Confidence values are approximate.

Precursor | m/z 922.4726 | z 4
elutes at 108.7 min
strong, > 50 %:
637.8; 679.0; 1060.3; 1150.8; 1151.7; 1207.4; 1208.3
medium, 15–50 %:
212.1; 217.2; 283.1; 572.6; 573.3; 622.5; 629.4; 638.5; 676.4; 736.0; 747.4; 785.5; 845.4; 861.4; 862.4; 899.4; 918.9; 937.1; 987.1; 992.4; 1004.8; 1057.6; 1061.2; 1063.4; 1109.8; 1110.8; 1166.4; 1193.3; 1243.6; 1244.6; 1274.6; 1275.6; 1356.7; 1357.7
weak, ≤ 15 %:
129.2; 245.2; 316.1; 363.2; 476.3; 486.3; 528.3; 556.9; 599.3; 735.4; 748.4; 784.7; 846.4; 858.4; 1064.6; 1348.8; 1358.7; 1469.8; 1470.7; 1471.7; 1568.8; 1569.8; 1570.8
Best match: MLAEDELRDAVLLVFVNKQDLPNAMNAAEITDK
Assignment confidence: 0.99
PTMs: none; Calculated mass: 3685.8695 Da; Error: -2.2 ppm; Share of listed intensity explained: 61%; Cleavages seen: 16 of 32; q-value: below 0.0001; Protein: ADP-ribosylation factor 2 (Arf2, Q8BSL7); Protein positions: 110-142; Protein's organism: Mus musculus; Observed mass: 3685.861 Da; Order taken from the database: M1-A3, E4-V11, N17-D20, P22-N23, A28-E29, T31-K33
Explained peaks:
129.2: y1-H2O
217.2: a2
316.1: b3
363.2: y3
476.3: y4
622.5: b11(2+)
637.8: y12(2+)
676.4: y6
679.0: b12(2+)
735.4: b13(2+)
747.4: y7
748.4: y7 isotope
858.4: b15(2+)
861.4: y8
862.4: y8 isotope
937.1: y17(2+)
992.4: y9
1004.8: b27(3+)
1060.3: y19(2+)
1063.4: y10
1064.6: y10 isotope
1109.8: y20(2+)
1150.8: b20(2+)
1166.4: y21(2+)
1207.4: b21(2+)
1243.6: b11
1244.6: b11 isotope
1274.6: y12
1275.6: y12 isotope
1356.7: b12
1357.7: b12 isotope
1469.8: b13
1470.7: b26(2+)
1568.8: b14
1569.8: b14 isotope

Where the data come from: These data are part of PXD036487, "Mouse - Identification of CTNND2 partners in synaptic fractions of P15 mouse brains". Sampled organism(s): Mus musculus. Experimental condition: strain: Swiss; material: brain synaptic membrane fraction; time: postnatal day 15. The digest was prepared with trypsin. Fragment spectra were generated by HCD and measured on Orbitrap Fusion. The fragment scans are low resolution (about ±0.5 m/z).